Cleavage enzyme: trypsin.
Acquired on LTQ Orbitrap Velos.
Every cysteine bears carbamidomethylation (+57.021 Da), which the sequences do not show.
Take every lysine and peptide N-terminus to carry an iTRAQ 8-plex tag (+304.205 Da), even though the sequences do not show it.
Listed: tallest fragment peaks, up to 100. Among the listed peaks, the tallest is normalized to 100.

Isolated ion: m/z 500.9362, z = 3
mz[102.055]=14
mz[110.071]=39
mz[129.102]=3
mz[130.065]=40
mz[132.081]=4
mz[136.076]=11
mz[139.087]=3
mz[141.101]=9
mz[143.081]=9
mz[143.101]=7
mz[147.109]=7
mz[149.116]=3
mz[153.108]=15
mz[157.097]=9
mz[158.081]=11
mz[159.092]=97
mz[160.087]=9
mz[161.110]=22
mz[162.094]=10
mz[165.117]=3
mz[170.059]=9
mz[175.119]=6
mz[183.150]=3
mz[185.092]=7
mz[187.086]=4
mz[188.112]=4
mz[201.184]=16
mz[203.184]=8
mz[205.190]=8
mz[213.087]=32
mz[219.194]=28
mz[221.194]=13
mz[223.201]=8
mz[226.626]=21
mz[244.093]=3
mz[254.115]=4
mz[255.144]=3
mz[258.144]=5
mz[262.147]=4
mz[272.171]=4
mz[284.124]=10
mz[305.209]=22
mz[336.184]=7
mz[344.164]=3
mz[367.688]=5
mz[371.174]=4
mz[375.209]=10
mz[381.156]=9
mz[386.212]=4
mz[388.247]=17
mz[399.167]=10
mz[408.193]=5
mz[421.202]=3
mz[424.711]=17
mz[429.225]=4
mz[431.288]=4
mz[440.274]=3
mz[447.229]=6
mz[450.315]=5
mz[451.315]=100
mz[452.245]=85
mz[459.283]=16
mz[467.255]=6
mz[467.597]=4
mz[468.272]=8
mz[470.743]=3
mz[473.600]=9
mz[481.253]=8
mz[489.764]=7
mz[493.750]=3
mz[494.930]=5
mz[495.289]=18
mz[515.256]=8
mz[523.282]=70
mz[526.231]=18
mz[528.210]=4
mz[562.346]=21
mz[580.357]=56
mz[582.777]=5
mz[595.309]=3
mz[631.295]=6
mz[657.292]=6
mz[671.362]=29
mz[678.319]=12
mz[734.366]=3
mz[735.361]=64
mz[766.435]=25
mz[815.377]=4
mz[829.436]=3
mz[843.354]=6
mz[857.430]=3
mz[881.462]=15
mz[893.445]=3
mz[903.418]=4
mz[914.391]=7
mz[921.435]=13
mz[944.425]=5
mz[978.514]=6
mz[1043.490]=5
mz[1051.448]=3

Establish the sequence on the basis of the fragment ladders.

Since the precursor at m/z 500.9362 has charge 3+, its neutral mass is 1499.787 Da.

y series, reading in from the C-terminus, initial value water plus a proton (19.018):
y1 451.315: +432.297 = K(+304.21)
y2 580.357: +129.042 = E
y3 766.435: +186.078 = W
y4 881.462: +115.027 = D
y5 978.514: +97.052 = P
Gap between the last y ion and the whole peptide (MH+): 522.28 = a gap, perhaps A + M(+15.99), or M + S, after taking off the terminal +304.21

b ions read from the N-terminal end; the starting point is a proton (1.007):
b1 452.245: +451.238 = M(+15.99) with the terminal +304.21
b2 523.282: +71.037 = A
b4 735.361: +212.079 = a gap, perhaps D + P
b5 921.435: +186.074 = W
Between the last b ion and the whole peptide (MH+ - H2O): 561.35 = a gap, perhaps E + K(+304.21)

The assignment is M[+15.9949]APDWEK, and calculation gives its mass as 1499.790 Da.

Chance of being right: 99%
Fragment matches: 451.315 (y1), 580.357 (y2), 766.435 (y3), 881.462 (y4), 978.514 (y5), 489.764 (y5++), 452.245 (b1), 523.282 (b2), 735.361 (b4), 921.435 (b5), 562.346 (y2-H2O), 375.209 (y3-NH3++), 459.283 (b2-CH4SO), 671.362 (b4-CH4SO), 495.289 (a2), 893.445 (a5), 494.930 (prec-H2O+++), 185.092 (internal PD-CO), 213.087 (internal PD), 284.124 (internal APD), 399.167 (internal PDW), 102.055 (imm E), 159.092 (imm W), 305.209 (intact tag)